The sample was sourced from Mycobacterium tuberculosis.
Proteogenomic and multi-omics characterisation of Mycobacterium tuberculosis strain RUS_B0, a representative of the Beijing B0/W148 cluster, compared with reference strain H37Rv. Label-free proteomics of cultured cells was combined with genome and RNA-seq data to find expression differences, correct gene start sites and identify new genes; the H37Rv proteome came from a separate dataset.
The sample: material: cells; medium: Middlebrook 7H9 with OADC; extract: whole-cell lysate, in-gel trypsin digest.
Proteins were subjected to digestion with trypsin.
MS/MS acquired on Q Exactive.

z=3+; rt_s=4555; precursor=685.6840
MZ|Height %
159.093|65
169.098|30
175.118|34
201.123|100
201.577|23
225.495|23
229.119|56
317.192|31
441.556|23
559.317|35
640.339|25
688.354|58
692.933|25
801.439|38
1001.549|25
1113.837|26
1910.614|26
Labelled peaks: 159.093 imm(W) | 169.098 int. AP | 175.118 y1+ | 201.123 a2+ | 229.119 b2+ | 317.192 y3+ | 559.317 y5+ | 688.354 y6+ | 801.439 y7+
Assignment: DLAPVTEAAWAEIELEAAR 90%
Elemental formula: C91H143N23O31 | Error: -0.9 ppm | Cleavages seen: 6 of 18 | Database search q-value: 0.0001 | Protein's organism: Mycobacterium tuberculosis | Measured neutral mass: 2054.030 Da